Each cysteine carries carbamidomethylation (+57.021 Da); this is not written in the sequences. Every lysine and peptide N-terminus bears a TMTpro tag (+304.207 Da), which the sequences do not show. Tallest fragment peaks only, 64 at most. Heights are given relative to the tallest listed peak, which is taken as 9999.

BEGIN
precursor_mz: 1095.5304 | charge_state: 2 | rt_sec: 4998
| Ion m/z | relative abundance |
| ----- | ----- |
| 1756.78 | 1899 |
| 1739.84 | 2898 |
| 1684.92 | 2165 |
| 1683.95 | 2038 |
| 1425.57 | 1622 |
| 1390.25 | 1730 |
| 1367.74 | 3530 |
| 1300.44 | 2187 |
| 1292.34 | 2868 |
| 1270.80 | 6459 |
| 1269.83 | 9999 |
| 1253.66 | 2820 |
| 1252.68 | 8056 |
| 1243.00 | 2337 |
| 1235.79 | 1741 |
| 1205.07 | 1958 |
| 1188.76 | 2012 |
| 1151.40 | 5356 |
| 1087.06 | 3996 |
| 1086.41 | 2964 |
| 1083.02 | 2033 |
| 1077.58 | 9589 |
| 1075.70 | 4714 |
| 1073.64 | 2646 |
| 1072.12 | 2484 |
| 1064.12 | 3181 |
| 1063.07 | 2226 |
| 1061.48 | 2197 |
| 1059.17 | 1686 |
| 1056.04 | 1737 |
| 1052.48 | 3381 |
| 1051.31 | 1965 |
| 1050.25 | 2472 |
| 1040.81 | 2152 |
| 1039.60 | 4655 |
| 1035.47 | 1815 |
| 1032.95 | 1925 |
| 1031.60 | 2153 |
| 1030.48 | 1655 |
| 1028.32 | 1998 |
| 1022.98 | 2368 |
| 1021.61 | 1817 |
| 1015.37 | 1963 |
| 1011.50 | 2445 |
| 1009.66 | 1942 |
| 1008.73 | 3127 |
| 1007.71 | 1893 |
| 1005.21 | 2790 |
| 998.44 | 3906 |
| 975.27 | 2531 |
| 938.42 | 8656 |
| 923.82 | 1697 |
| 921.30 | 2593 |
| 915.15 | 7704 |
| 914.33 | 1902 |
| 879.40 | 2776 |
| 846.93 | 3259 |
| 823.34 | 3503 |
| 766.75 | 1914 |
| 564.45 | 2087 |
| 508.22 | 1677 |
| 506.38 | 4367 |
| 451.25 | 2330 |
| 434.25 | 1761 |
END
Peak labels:
- 434.25: b1+
- 451.25: y1+
- 564.45: y2+
- 823.34: b5+
- 938.42: b6+
- 1021.61: y6-H2O+
- 1035.47: b7-NH3+
- 1039.60: y6+
- 1052.48: b7+
- 1086.41: p-H2O++
- 1151.40: b8+
- 1252.68: y8+
- 1253.66: y8+ iso1
- 1367.74: y9+
- 1425.57: b10+
- 1739.84: b13+ or y13-NH3+
- 1756.78: y13+
Sequences that fit:
1. EGCGDDNVCNSNLK - very high
PTMs: only the fixed ones | Molecular formula: C75[13C]14H146N22[15N]4O33S2 | Calculated mass: 2189.0338 Da | Precursor mass error: +5.7 ppm | Explained intensity: 30% | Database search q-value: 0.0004 | Protein: Integrin alpha-6 (ITGA6, P23229) | Residues: 663-676 | Neutral mass: 2189.046 Da

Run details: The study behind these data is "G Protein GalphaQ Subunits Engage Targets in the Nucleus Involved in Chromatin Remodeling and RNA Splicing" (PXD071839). Derived from Homo sapiens. Sample conditions: strain: HEK293A; material: cells; extract: streptavidin pulldown of biotinylated proteins; multiplexed conditions: Galphaq(Q209L)-TurboID, Galphaq(wild type)-TurboID, TurboID-CaaX control. The peptides come from proteins digested with trypsin. Spectra were recorded on Orbitrap Fusion using CID fragmentation. Expect fragment mass errors of up to 0.5 m/z.